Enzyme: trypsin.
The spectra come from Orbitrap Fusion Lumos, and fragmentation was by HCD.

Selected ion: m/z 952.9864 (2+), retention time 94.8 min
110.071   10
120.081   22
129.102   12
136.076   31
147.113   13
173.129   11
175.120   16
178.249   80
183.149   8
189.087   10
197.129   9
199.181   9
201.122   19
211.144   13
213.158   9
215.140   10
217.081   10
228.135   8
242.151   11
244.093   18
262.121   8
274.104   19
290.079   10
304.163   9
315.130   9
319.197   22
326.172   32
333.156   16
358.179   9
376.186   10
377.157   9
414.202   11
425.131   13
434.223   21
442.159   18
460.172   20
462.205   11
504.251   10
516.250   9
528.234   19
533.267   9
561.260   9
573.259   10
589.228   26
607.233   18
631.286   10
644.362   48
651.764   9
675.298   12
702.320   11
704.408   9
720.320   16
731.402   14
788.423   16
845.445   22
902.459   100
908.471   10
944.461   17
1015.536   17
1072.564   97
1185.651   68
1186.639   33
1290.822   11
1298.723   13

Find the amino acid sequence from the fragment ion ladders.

The precursor's neutral mass is 1903.958 Da, given m/z 952.9864 and charge 2+.

y ions in order from the C-terminus, measured from water plus a proton (19.018):
y1 147.113: +128.095 = K
y3 319.197: +172.084 = maybe A + T; order not shown
y4 434.223: +115.026 = D
y6 644.362: +210.139 = maybe L/I + P; order not shown
y7 731.402: +87.040 = S
y8 788.423: +57.021 = G
y9 845.445: +57.022 = G
y10 902.459: +57.014 = G
y11 1015.536: +113.077 = L/I
y12 1072.564: +57.028 = G
y13 1185.651: +113.087 = L/I
y14 1298.723: +113.072 = L/I
Interval from the last y ion to the full peptide (MH+): 606.24 = an open gap

b series, N-terminal end first, starting from the mass of a proton (1.007):
b2 217.081: +216.074 = maybe D + T, or E + S; order not shown
b3 274.104: +57.023 = G
b 460.172: +186.068 = maybe W, or A + D, or E + G; order not shown
b 607.233: +147.061 = F
b 720.320: +113.087 = L/I

The steps fix [216.074 Da]G[186.068 Da]FLLGLGGGS[210.139 Da]D[172.084 Da]K, where a mass stands for residues that they leave open. L stands for leucine or isoleucine, which have the same mass.

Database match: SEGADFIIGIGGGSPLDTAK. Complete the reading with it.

The gap of 216.074 is SE, calculated 216.075.
The gap of 186.068 is AD, calculated 186.064.
The gap of 210.139 is PL, calculated 210.137.
The gap of 172.084 is TA, calculated 172.085.
Calculated mass 1903.953 Da; observed 1903.958 Da.

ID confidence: 99%
Fragment matches:
y10 902.459
y12 1072.564
y13 1185.651
y6 644.362
PLD internal 326.172
b6-H2O 589.228
imm. F 120.081
y9 845.445
y3 319.197
y4 434.223
b5 460.172
y2-NH3 201.122
b3 274.104
b5-H2O 442.159
GAD internal 244.093
b6 607.233
y11 1015.536
p-NH3^2 944.461
y8 788.423
b7 720.320
y7 731.402
y14 1298.723
y1 147.113
PL internal 211.144
y1-H2O 129.102
b7-H2O 702.320
DFI internal 376.186
a2 189.087
b2 217.081
PL-CO internal 183.149
GIG internal 228.135